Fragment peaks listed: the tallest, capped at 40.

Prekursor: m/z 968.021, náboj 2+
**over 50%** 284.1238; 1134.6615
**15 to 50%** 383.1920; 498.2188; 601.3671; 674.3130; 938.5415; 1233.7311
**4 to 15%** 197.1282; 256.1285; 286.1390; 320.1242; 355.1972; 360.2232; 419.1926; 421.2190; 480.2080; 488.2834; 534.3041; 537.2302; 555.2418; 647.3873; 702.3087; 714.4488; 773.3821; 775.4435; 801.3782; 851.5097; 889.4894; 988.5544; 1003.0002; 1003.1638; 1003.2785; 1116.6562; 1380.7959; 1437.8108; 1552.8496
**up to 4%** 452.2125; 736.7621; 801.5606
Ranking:
1. PGEVDGFVPVSHLLQGGVK: 99%
PTMs: none | Elemental formula: C88H139N23O26 | Monoisotopic mass: 1934.0262 Da | Bond coverage: 12 of 18 | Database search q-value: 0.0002 | Specificity: one end was not made by the enzyme | Order not fixed by the main ion series: P1-E3, P9-V10, G16-K19
Annotation: 360.2232: y4, 488.2834: y5, 601.3671: y6, 714.4488: y7, 851.5097: y8, 938.5415: y9, 1134.6615: y11, 1233.7311: y12, 1380.7959: y13, 1437.8108: y14, 1552.8496: y15, 284.1238: b3, 383.1920: b4, 498.2188: b5, 555.2418: b6, 702.3087: b7, 801.3782: b8, 1116.6562: y11-18, 480.2080: b5-18, 537.2302: b6-18, 256.1285: a3, 355.1972: a4, 674.3130: a7, 773.3821: a8, 197.1282: internal VP, 286.1390: internal GEV, 320.1242: internal DGF, 419.1926: internal VDGF, 421.2190: internal PVSH, 534.3041: internal PVSHL, 647.3873: internal PVSHLL

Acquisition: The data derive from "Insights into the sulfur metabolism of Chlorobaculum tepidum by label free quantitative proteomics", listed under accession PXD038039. Source organism: Chlorobaculum tepidum TLS. Experimental condition: material: whole cell lysate; time: 40 hours post incubation. For digestion, trypsin was used. Acquired with HCD fragmentation.